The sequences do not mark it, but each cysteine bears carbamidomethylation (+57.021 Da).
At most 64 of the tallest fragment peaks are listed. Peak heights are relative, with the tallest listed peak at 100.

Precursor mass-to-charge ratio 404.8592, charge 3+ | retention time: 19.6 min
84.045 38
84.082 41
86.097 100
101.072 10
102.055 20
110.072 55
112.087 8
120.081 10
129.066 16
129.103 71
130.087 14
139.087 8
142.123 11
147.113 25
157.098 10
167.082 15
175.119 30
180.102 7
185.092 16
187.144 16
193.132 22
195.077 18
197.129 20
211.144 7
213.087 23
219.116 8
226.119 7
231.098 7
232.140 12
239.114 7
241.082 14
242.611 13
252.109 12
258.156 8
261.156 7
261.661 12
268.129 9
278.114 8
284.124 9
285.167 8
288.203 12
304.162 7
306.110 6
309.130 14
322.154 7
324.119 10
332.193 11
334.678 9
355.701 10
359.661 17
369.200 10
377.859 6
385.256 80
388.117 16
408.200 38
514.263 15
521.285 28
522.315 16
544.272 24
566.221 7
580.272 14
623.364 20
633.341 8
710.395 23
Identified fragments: y1 (175.12); y2 (288.20); y3 (385.26); y3(2+) (193.13); y4 (522.32); y4(2+) (261.66); y5 (623.36); y6 (710.40); y6(2+) (355.70); b2-18 (241.08); b3-18 (388.12); a1 (102.06); a2 (231.10); Imm-E-18 (84.05); Imm-L/I (86.10); Imm-H (110.07); Imm-R-17 (112.09)
Leading candidate: EEM[+15.9949]PSTHPIR
Assignment confidence: near certain
Molecular formula: C50H81N15O18S; Mass error: -3.9 ppm; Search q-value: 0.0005; From protein: 14-3-3 domain-containing protein (ywhaz, A0A671TNW1); Residues: 159-168; Species: Sparus aurata; Order taken from the database: E1-P4
Probable co-eluting peptide: NHGVIM[+15.9949]PDANK, charge 3, m/z 404.53; its peaks: y1 (147.11); b2 (252.11); y2 (261.16); b3 (309.13); y3 (332.19); b4 (408.20); b5 (521.29); y5 (544.27)

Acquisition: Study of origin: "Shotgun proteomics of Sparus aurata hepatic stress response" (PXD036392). Sample organism: Sparus aurata. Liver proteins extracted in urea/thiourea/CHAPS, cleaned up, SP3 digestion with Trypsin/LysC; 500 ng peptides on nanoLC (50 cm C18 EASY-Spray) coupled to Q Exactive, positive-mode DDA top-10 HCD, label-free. The sample: material: liver; trial: net handling; time: 45 days. The protease here was trypsin. The spectra were recorded on Q Exactive.